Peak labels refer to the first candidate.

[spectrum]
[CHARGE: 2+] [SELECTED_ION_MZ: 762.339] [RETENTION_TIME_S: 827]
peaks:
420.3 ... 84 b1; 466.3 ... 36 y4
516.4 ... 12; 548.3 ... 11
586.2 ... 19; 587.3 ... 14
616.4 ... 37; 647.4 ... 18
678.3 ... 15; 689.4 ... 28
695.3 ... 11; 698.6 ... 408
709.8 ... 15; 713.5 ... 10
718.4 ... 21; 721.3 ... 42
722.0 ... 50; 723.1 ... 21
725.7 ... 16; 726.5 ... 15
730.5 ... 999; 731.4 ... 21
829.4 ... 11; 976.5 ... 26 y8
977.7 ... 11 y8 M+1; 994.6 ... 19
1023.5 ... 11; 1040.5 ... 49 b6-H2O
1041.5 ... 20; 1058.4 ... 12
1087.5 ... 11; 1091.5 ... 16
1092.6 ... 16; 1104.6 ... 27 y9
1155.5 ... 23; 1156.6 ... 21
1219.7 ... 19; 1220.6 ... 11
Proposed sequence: (+304.21)-DQM(+15.99)SM(+15.99)EGFSR
Estimated confidence: 90%
Elemental formula: C54[13C]7H98N17[15N]O23S2
Intensity explained: 11%
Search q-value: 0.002
From protein: 1-phosphatidylinositol 4,5-bisphosphate phosphodiesterase beta-3 (Plcb3, Q99JE6)
Position in protein: 287-296
Order taken from the database: M3-E6, G7-R10

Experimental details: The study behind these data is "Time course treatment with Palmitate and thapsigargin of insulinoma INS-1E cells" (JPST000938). The sample was prepared from Rattus rattus. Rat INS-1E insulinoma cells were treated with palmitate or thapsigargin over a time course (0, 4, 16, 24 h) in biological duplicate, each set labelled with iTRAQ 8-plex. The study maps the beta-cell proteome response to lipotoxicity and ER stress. Protease for the digest: trypsin. Precursors were fragmented using CID; instrument: LTQ Orbitrap Velos. Low-resolution MS/MS; allow 0.5 m/z on fragment masses.